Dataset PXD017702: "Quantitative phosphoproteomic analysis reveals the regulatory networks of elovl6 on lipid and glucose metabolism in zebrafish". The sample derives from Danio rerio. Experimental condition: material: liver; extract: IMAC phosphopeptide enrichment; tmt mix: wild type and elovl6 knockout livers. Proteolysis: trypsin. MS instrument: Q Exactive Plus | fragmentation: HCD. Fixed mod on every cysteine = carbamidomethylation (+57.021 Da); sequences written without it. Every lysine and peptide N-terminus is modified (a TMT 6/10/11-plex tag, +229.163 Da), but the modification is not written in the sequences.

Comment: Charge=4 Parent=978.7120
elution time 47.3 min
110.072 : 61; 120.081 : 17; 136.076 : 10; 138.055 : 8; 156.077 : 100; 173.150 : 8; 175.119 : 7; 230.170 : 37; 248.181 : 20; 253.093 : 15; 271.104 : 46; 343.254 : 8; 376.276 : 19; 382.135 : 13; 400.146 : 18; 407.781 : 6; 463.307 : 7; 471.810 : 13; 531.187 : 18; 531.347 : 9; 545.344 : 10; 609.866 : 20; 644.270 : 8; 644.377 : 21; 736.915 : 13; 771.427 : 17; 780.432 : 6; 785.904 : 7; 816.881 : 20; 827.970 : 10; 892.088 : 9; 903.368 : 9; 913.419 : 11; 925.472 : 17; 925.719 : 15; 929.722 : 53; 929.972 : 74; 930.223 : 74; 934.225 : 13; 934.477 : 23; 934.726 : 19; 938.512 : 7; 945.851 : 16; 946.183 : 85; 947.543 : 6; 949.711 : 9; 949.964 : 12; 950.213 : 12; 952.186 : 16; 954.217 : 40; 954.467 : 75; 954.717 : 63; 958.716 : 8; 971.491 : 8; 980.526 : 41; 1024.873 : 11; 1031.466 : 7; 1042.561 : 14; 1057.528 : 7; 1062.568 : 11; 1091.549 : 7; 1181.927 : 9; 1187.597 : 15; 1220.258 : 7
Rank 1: LNKQFES(ph)GQSLGGS(ph)LDGAKEDMQLMEDH [likely] or LNKQFES(ph)GQS(ph)LGGSLDGAKEDMQLMEDH [long shot]
The site of the modification is ambiguous.
Source protein: Gap junction protein (gja13.1, Q7T2D7)
Position in protein: 258-285
Protein's organism: Danio rerio
Fragment assignments, assuming the first:
156.077	y1
954.467	p-H3PO4^4 isotope
954.717	p-H3PO4^4 2nd isotope
110.072	H immonium
271.104	y2
954.217	p-H3PO4^4
230.170	intact tag
934.477	b13-NH3^2
644.377	b7-H3PO4^2
816.881	y12^2
609.866	b6^2
531.187	y4
400.146	y3
120.081	F immonium
253.093	y2-H2O
382.135	y3-H2O
736.915	b9-H3PO4^2
471.810	b4^2
545.344	b5^2
903.368	y7
343.254	b1
644.270	y5
1091.549	b16-H3PO4^2
785.904	b9^2
780.432	b10-H3PO4^2
407.781	b3^2